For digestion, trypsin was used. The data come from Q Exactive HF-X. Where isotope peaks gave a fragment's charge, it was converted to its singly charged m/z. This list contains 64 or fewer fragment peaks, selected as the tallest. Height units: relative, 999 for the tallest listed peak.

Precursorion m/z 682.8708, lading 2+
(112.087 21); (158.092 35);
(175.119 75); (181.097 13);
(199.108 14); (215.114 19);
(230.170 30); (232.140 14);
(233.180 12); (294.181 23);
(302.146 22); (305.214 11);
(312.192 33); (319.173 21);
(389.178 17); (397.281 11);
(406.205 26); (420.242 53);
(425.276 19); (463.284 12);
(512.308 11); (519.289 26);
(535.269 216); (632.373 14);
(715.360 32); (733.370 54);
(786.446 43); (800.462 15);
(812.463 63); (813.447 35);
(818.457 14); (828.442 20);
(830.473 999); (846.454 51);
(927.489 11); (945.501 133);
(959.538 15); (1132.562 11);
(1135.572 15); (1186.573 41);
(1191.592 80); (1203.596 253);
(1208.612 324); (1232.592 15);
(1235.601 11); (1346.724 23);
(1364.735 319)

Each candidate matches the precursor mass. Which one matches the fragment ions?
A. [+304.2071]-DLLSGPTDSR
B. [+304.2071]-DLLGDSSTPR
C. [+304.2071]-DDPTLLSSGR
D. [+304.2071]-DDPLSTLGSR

C, namely [+304.2071]-DDPTLLSSGR. Matched b and y ions: 3 for A, 4 for B, 13 for C and 6 for D.

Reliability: near certain
Marked peaks: 112.087 -> immonium R-NH3, 158.092 -> y1-NH3, 175.119 -> y1, 181.097 -> internal PT-H2O, 199.108 -> internal PT, 215.114 -> y2-NH3, 232.140 -> y2, 294.181 -> internal PTL-H2O, 302.146 -> y3-NH3, 305.214 -> intact tag, 312.192 -> internal PTL, 319.173 -> y3, 389.178 -> y4-NH3, 406.205 -> y4, 420.242 -> b1, 425.276 -> internal PTLL, 512.308 -> internal PTLLS, 519.289 -> y5, 535.269 -> b2, 632.373 -> y6, 715.360 -> b4-H2O, 733.370 -> b4, 812.463 -> y8-H2O, 813.447 -> y8-NH3, 818.457 -> a5, 828.442 -> b5-H2O, 830.473 -> y8, 846.454 -> b5, 927.489 -> y9-H2O, 945.501 -> y9, 959.538 -> b6, 1364.735 -> prec